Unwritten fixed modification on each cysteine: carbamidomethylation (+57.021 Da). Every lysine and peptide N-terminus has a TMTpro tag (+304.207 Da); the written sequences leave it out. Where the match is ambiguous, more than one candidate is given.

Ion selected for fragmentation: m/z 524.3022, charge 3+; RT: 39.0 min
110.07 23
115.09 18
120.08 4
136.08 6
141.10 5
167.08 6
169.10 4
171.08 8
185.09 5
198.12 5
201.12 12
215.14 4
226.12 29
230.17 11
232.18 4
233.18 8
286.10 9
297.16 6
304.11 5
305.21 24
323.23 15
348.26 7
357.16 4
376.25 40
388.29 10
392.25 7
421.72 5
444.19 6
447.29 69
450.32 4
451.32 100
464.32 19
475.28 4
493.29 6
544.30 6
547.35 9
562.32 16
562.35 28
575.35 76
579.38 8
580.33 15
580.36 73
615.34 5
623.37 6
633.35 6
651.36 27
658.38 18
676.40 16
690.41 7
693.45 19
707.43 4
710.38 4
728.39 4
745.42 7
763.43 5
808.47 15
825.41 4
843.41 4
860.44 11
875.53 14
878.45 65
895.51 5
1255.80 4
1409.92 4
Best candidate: AAQTSDLEK, almost certain, 99%
Modified residues: only the fixed ones | Calculated monoisotopic mass: 1569.8859 Da | Precursor error: -0.7 ppm | Share of listed intensity explained: 61% | Cleavages seen: 8 of 8 | Organism: Rattus norvegicus | Order not shown by the fragments: none
Fragment assignments: int TSD-H2O (286.10) | int TSD (304.11) | cleaved tag (305.21) | a(1) (348.26) | b(1) (376.25) | b(2) (447.29) | y(1) (451.32) | a(3) (547.35) | y(2)-H2O (562.35) | b(3) (575.35) | y(2) (580.36) | b(4)-H2O (658.38) | b(4) (676.40) | y(3) (693.45) | b(5)-H2O (745.42) | b(5) (763.43) | y(4) (808.47) | b(6)-H2O (860.44) | b(6) (878.45) | y(5) (895.51)

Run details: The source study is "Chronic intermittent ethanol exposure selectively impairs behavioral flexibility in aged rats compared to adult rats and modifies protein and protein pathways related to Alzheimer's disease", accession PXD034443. Taxon: Rattus norvegicus. Recorded for this sample: material: hippocampus; time: aged (70 weeks old at start); tmt mix: ethanol gavage and water gavage rats; fraction: 21. The digest was prepared with trypsin. Source instrument: Q Exactive HF.